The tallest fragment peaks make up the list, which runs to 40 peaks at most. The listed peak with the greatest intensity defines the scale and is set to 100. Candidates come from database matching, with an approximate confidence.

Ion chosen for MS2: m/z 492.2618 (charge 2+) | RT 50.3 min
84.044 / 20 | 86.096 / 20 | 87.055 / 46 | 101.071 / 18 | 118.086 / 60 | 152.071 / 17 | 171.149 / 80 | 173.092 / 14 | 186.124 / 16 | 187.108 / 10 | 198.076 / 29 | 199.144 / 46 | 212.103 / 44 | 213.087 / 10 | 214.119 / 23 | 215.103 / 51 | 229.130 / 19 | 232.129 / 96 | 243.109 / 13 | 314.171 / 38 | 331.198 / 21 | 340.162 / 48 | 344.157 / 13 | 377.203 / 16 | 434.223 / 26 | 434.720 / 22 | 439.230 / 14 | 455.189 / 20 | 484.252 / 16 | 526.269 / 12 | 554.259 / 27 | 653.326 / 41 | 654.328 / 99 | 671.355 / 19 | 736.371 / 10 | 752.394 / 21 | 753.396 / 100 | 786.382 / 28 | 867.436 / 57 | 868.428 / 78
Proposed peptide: VVDPNQVNV (confidence 99%)
Bond coverage: 5 of 8
Neutral mass: 982.509 Da
Order not shown by the fragments: P4-Q6
Fragment matches: Q-NH3 immonium = 84.044, N immonium = 87.055, Q immonium = 101.071, y1 = 118.086, a2 = 171.149, b2 = 199.144, y2-H2O = 214.119, y2-NH3 = 215.103, y2 = 232.129, b3 = 314.171, y3 = 331.198, internal-PNQ = 340.162, internal-PNQV = 439.230, internal-DPNQ = 455.189, b6 = 653.326, b7 = 752.394

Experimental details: Organism(s): Homo sapiens. Sample conditions: run type: fraction series; strain: SK-N-MC expressing HLA-A*02:01; material: cells; health: Ewing sarcoma; treatment: interferon gamma; dose: 100 IU/mL; time: 24 h; extract: HLA class I peptides (bb7.2 immunoprecipitation); fraction: 2. No digest: the peptides were measured without adding a protease. Spectra were recorded on Orbitrap Fusion using HCD fragmentation.